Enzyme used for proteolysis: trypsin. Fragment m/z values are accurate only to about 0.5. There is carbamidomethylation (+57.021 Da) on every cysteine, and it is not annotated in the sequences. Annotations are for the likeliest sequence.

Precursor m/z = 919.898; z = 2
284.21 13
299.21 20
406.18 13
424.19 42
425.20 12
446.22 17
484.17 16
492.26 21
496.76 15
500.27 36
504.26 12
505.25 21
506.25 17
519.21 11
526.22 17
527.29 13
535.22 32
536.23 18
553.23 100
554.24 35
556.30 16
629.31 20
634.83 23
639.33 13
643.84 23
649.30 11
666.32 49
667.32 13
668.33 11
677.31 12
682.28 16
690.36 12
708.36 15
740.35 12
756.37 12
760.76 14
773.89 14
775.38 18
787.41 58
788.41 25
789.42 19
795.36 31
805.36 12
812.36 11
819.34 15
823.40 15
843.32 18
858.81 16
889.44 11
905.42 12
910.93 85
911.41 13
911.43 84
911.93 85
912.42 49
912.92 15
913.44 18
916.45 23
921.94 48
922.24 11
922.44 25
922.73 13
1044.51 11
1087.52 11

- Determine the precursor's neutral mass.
  Neutral mass: 1837.781 Da; formula: (m/z − 1.00728) × 2.

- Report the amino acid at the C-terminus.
  Lysine, i.e. K.

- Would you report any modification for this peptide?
  No, none.

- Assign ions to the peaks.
  - 284.21: y2 +HK
- 527.29: y4 +NE
- 690.36: y5 +Y
- 787.41: y6 +P
- 916.45: y7 +E
- 1044.51: y8 +Q
- 643.84: y10++ +IE
- 708.36: y11++ +E
- 773.89: y12++ +M
- 424.19: b3 +EYM
- 553.23: b4 +E
- 666.32: b5 +I
- 795.36: b6 +E
- 406.18: b3-H2O
- 535.22: b4-H2O
- 905.42: b7-H2O
- 910.93: parent-H2O++
- 425.20: b3 13C
- 554.24: b4 13C
- 667.32: b5 13C
- 788.41: y6 13C

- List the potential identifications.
  EYMEIEQEPYNEHK
P(correct): 99%

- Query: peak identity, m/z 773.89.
  m/z 773.89 is identified as y12++, representing the last 12 residues (MEIEQEPYNEHK), charge 2+.

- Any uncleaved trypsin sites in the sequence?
  No.